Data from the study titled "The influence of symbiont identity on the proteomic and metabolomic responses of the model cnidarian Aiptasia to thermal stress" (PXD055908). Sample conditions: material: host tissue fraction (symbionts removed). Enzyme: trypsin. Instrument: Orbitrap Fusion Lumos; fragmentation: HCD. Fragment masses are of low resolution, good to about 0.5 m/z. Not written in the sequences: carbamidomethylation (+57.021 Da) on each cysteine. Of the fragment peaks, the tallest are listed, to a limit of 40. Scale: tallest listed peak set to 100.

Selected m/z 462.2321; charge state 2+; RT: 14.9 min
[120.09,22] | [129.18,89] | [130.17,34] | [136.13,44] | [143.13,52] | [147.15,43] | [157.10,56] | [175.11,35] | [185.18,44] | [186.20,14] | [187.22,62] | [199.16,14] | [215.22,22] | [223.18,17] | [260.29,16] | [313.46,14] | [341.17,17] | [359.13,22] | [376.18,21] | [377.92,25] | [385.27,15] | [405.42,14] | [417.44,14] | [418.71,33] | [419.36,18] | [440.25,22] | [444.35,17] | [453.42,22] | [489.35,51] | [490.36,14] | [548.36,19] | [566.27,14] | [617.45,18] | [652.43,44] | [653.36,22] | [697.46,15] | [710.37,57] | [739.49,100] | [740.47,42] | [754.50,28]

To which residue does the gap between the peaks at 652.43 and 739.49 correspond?
The two peaks differ by 87.06; this matches serine (S), residue mass 87.03.

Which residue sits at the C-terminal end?
R (arginine).

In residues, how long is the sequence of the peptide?
It contains 8 residues.

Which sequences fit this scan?
SPSYINSR, 99%

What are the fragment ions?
{"175.11": "y1", "376.18": "y3", "489.35": "y4", "652.43": "y5", "739.49": "y6", "418.71": "y7 2+", "185.18": "b2", "548.36": "b5", "157.10": "a2 or y1-H2O", "453.42": "precursor-H2O 2+", "136.13": "Y immonium", "490.36": "y4 isotope", "653.36": "y5 isotope", "740.47": "y6 isotope"}

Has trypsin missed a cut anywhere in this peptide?
Zero.

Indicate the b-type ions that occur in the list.
b2 and b5.

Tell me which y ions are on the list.
y1, y3, y4, y5, y6 and y7.